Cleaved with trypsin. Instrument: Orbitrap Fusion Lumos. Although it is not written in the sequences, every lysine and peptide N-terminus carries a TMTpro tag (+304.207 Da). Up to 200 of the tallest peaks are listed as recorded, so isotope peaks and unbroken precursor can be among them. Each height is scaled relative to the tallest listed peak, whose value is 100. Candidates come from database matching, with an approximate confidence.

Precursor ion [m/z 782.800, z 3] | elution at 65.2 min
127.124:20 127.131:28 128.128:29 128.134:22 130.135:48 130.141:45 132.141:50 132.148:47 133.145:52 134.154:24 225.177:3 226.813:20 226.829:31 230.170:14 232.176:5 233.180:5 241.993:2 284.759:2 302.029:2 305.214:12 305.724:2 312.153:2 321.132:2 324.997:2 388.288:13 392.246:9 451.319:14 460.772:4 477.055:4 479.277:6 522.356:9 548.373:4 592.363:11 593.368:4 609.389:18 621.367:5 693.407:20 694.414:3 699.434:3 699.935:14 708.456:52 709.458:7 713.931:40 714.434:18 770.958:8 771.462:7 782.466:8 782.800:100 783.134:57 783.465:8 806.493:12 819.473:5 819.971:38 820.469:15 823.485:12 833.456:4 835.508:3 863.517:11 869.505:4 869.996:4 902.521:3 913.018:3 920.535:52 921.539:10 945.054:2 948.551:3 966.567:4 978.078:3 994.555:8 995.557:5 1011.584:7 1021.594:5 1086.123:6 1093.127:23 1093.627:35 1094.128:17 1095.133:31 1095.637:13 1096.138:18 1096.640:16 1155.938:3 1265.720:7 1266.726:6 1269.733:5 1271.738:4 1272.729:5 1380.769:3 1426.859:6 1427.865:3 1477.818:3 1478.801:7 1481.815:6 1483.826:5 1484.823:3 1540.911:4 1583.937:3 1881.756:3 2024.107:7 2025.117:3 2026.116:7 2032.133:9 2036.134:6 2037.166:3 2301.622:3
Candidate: SSLTIGMKPN(+0.98)VSAK - 0.99
Elemental formula: C85[13C]21H183N19[15N]6O30S
Intensity explained: 69%
Cleavages seen: 13 of 13
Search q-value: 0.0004
Source protein: Large ribosomal subunit protein uL6 (rplF, Q6MJ27)
Position in protein: 32-45
Species: Bdellovibrio bacteriovorus
Precursor neutral mass: 2345.378 Da
Stretches of unproven order: none
Marked peaks:
y1	451.32
y2	522.36
y3	609.39
y4	708.46
y5	823.49
y6	920.54
y6++	460.77
y9	1540.91
y9++	770.96
y13++	978.08
b1	392.25
b2	479.28
b3	592.36
b4	693.41
b5	806.49
b6	863.52
b7	994.56
b8	1426.86
b8++	713.93
b10++	819.97
b11++	869.51
b12++	913.02
y6-H2O	902.52
precursor+++	782.80
internal PN(+0.98)V	312.15
internal GMK	621.37
cleaved tag	305.21
reporter	127.12
reporter	127.13
reporter	128.13
reporter	128.13
reporter	130.14
reporter	130.14
reporter	132.14
reporter	132.15
reporter	133.15
reporter	134.15
b3 isotope	593.37
b4 isotope	694.41
y4 isotope	709.46
b8++ isotope	714.43
y9++ isotope	771.46
precursor+++ isotope	783.13
precursor+++ 2nd isotope	783.47
b10++ isotope	820.47
y6 isotope	921.54
b7 isotope	995.56
b8 isotope	1427.87